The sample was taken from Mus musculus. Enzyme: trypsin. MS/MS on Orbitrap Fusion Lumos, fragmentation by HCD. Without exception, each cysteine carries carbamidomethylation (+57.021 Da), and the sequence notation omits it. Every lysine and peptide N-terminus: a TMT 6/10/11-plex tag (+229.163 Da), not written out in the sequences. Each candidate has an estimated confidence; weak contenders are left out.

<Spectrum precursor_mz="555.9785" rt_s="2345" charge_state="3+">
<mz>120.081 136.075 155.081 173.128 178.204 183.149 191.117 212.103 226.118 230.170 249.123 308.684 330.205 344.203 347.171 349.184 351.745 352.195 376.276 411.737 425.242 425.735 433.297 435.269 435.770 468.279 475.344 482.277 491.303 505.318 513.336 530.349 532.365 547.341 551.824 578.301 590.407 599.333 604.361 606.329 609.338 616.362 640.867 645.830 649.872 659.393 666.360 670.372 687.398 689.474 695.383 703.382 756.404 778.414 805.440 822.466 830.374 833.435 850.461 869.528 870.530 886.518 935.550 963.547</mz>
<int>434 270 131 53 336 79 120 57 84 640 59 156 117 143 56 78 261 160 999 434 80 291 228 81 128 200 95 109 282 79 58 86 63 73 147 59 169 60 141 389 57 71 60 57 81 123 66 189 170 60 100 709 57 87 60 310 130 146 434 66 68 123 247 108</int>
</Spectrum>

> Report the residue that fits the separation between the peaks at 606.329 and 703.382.
The residue mass of proline (P) is 97.053, which matches the gap of 97.053.

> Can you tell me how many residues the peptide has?
10 residues in total.

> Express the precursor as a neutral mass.
By the relation M = (m/z − 1.00728) × 3, M is 1664.914 Da.

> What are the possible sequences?
RTEAYLPDDK
Confidence: 0.99

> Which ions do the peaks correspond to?
376.276: y(1)
703.382: y(4)
230.170: intact tag
850.461: b(5)
606.329: y(3)
822.466: a(5)
425.735: b(5)^2
491.303: y(2)
136.075: imm(Y)
935.550: a(6)
670.372: b(4)-NH3
687.398: b(4)
352.195: y(4)^2
308.684: b(3)^2
833.435: b(5)-NH3
344.203: b(4)^2
482.277: b(6)^2
963.547: b(6)
616.362: b(3)
599.333: b(3)-NH3
645.830: b(9)^2

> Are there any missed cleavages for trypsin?
Missed sites: 1, after R1.

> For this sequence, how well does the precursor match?
The calculated m/z equals 555.9786; accordingly, the error equals -0.2 ppm.